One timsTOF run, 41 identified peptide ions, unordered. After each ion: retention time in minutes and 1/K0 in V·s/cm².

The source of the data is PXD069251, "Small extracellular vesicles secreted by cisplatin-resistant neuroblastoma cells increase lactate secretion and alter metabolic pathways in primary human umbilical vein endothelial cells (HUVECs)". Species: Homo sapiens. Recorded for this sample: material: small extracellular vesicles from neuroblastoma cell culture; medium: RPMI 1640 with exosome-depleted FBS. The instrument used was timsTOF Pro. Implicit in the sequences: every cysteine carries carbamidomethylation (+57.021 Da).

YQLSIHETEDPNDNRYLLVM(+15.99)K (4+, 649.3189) RT 30.3 min; 1/K0 = 0.929
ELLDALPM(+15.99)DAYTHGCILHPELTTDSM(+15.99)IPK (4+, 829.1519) RT 42.3 min; 1/K0 = 1.059
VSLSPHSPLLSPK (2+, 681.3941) RT 25.3 min; 1/K0 = 1.054
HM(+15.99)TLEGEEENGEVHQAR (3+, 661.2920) RT 10.2 min; 1/K0 = 0.953
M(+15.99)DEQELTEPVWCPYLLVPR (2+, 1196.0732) RT 53.5 min; 1/K0 = 1.260
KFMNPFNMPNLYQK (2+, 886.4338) RT 39.5 min; 1/K0 = 1.101
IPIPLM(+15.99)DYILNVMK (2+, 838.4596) RT 57.7 min; 1/K0 = 1.115
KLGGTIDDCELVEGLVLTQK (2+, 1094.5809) RT 42.6 min; 1/K0 = 1.246
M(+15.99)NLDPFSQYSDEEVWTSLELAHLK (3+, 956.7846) RT 53.5 min; 1/K0 = 1.142
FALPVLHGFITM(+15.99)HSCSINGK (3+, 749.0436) RT 39.5 min; 1/K0 = 0.973
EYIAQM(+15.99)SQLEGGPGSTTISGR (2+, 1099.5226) RT 26.5 min; 1/K0 = 1.206
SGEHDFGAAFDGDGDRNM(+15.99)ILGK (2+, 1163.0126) RT 27.4 min; 1/K0 = 1.214
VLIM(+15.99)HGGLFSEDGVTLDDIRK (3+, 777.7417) RT 36.2 min; 1/K0 = 1.048
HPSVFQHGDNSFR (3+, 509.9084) RT 13.5 min; 1/K0 = 0.814
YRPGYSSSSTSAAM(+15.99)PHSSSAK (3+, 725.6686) RT 9.6 min; 1/K0 = 0.981
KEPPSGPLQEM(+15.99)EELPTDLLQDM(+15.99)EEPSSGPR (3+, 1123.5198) RT 38.6 min; 1/K0 = 1.041
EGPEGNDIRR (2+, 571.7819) RT 9.2 min; 1/K0 = 0.872
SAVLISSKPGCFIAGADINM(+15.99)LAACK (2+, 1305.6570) RT 40.2 min; 1/K0 = 1.326
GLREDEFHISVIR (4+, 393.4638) RT 28.8 min; 1/K0 = 0.751
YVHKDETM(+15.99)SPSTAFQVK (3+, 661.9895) RT 15.1 min; 1/K0 = 0.855
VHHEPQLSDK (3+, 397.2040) RT 8.8 min; 1/K0 = 0.737
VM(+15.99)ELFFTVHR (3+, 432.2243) RT 30.9 min; 1/K0 = 0.758
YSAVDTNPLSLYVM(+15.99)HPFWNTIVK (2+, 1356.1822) RT 53.2 min; 1/K0 = 1.376
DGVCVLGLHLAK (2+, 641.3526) RT 36.0 min; 1/K0 = 0.994
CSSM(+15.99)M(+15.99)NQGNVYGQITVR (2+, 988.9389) RT 22.7 min; 1/K0 = 1.130
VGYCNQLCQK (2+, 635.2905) RT 14.7 min; 1/K0 = 0.928
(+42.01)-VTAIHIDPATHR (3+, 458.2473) RT 21.2 min; 1/K0 = 0.762
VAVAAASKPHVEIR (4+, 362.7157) RT 14.5 min; 1/K0 = 0.751
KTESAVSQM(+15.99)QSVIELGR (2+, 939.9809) RT 21.9 min; 1/K0 = 1.115
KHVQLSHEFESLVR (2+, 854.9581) RT 21.5 min; 1/K0 = 1.112
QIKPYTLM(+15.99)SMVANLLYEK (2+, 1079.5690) RT 53.1 min; 1/K0 = 1.248
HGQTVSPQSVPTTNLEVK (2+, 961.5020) RT 22.6 min; 1/K0 = 1.139
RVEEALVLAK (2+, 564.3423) RT 19.3 min; 1/K0 = 0.957
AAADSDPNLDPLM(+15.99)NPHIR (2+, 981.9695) RT 27.9 min; 1/K0 = 1.156
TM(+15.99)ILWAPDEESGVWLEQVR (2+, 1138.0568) RT 50.2 min; 1/K0 = 1.230
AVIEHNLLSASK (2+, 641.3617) RT 19.3 min; 1/K0 = 0.954
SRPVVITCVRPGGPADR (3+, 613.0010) RT 16.8 min; 1/K0 = 0.899
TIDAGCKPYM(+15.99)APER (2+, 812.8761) RT 13.3 min; 1/K0 = 1.054
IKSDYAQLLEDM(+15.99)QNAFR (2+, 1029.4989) RT 35.0 min; 1/K0 = 1.165
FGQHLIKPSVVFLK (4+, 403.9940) RT 31.4 min; 1/K0 = 0.789
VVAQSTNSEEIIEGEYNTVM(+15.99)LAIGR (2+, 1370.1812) RT 48.5 min; 1/K0 = 1.336